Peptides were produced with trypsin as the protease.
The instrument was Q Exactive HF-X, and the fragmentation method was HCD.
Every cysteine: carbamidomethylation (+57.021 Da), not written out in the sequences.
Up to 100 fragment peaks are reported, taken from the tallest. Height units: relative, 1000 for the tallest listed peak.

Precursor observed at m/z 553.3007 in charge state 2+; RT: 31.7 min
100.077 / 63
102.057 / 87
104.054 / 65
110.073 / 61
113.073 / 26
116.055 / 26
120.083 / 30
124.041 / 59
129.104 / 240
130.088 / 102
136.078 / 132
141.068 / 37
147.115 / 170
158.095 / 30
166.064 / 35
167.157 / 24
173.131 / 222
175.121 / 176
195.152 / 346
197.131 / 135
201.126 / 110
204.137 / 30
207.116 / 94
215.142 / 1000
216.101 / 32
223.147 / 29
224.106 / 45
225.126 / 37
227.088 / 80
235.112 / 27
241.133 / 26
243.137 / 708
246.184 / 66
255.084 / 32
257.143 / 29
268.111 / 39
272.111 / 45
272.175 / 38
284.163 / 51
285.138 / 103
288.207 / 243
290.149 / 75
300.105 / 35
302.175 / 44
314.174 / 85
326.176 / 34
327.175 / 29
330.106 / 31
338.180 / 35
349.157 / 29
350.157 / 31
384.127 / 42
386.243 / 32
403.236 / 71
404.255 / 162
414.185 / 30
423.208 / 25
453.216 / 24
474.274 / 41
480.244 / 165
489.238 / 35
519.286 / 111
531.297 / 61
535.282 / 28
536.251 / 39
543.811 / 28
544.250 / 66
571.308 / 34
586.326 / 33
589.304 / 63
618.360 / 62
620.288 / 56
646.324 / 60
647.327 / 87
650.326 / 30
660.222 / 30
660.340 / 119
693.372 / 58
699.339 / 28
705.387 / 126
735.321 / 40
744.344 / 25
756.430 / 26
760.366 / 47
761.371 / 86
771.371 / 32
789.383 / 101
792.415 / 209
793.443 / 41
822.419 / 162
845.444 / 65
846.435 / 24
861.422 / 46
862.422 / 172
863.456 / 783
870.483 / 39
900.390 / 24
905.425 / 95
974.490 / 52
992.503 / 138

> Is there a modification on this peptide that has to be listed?
Modified: yes (deamidation on N7).

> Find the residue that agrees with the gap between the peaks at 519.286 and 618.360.
Difference 99.074, in line with valine (V) (residue mass 99.068).

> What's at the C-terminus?
K, lysine.

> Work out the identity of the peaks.
147.115: y1 +K | 246.184: y2 +V | 404.255: y4 +GT | 519.286: y5 +N[Deamidated] | 618.360: y6 +V | 705.387: y7 +S | 792.415: y8 +S | 863.456: y9 +A | 992.503: y10 +E | 243.137: b2 +LE | 314.174: b3 +A | 129.104: y1-H2O | 130.088: y1-NH3 | 386.243: y4-H2O | 845.444: y9-H2O | 846.435: y9-NH3 | 974.490: y10-H2O | 225.126: b2-H2O | 215.142: a2 | 173.131: internal-TV-CO | 201.126: internal-TV | 102.057: immonium E

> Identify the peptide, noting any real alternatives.
LEASSVN[Deamidated]GTVK, 99%

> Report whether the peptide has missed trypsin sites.
Count: 0.